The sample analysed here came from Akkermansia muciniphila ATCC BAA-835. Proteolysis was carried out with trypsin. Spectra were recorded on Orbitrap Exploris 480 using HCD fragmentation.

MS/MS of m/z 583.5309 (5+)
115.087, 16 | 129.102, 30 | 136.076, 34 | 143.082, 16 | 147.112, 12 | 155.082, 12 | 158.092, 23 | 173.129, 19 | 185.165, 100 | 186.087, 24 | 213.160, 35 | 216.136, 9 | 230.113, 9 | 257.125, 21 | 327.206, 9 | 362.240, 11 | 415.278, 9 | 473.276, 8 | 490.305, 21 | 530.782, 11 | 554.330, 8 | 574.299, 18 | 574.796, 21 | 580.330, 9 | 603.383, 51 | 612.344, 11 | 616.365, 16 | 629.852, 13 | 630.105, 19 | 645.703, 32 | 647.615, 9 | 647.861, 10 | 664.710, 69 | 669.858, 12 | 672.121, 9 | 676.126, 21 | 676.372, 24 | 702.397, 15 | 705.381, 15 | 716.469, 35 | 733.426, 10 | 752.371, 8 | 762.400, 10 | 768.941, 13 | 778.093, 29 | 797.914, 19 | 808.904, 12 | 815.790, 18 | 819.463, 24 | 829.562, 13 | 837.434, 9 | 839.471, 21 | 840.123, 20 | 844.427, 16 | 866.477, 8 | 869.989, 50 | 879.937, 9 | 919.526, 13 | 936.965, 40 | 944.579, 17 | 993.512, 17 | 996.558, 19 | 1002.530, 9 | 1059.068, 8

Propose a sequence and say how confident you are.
{"VINAAISKLNSAGRDPGAAYDLLIQSKK": "99%"}

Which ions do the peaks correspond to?
185.165	a2
603.383	y5
213.160	b2
716.469	y6
136.076	imm(Y)
129.102	y1-18
778.093	y22^3+
186.087	internal NA
158.092	internal NA-28
257.125	internal NAA
490.305	y4
839.471	y24^3+
815.790	y23^3+
944.579	y8
993.512	y19-18^2+
616.365	y11-18^2+
115.087	internal AA-28
143.082	internal AA
702.397	y13^2+
829.562	y7
155.082	internal PG
147.112	y1
362.240	y3
216.136	internal SK
327.206	b3
1002.530	y19^2+
415.278	y7^2+
866.477	y16^2+
473.276	y4-17
554.330	y9^2+
1059.068	y20^2+

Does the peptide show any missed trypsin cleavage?
3, on the C-terminal side of K8, R14 and K27.